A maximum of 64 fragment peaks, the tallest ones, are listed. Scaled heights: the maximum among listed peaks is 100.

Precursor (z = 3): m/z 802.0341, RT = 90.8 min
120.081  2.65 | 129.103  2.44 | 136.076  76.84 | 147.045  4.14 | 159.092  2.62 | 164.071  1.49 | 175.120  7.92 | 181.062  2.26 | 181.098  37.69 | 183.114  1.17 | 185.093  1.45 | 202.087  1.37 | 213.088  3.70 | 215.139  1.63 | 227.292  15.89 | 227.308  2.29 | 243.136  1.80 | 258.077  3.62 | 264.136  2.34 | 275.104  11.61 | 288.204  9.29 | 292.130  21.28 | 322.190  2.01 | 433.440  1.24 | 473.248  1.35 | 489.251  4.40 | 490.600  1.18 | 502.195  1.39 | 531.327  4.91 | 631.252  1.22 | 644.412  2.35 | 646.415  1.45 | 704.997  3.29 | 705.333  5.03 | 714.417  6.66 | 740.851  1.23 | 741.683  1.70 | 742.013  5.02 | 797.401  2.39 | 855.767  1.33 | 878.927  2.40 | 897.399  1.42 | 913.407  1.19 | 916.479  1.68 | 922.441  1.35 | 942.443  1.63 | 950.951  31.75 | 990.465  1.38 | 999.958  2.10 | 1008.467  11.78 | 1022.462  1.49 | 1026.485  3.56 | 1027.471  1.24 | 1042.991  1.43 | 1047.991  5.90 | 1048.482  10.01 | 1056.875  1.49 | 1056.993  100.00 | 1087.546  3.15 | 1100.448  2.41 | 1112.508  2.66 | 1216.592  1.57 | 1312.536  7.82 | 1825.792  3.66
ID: YQPDGSYLIEEGNDSPSLELR and a sodium ion in place of a proton (+21.982 Da), position not fixed by the fragments [90%]
Labelled peaks:
- y19++, 1056.993
- imm(Y), 136.076
- y17++, 950.951
- b2+, 292.130
- y18++, 1008.467
- b2-NH3+, 275.104
- y19-NH3++, 1048.482
- y2+, 288.204
- y1+, 175.120
- y6+, 714.417
- y19-H2O++, 1047.991
- y19+++ isotope, 705.333
- PD internal, 213.088
- y19+++, 704.997
- y10+, 1087.546
- y20-NH3++, 1112.508
- y15++, 878.927
- y14++, 797.401
- a2+, 264.136
- y18-NH3++, 999.958
- LE internal, 243.136
- y8+, 916.479
- y17-NH3++, 942.443
- LE-CO internal, 215.139
- y11+, 1216.592
- SP internal, 185.093
- y16++, 922.441
- y13++, 740.851

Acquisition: Sample source (organism): Arabidopsis thaliana. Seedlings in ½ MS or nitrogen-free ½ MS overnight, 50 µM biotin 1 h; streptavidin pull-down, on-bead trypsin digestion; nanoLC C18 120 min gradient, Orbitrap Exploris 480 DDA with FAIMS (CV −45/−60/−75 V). Experimental condition: strain: Col-0; material: seedlings, 7-day-old; extract: streptavidin pull-down of biotinylated proteins, on-bead trypsin digest. The sample was digested using trypsin. Instrument: Orbitrap Exploris 480 (fragmentation by HCD).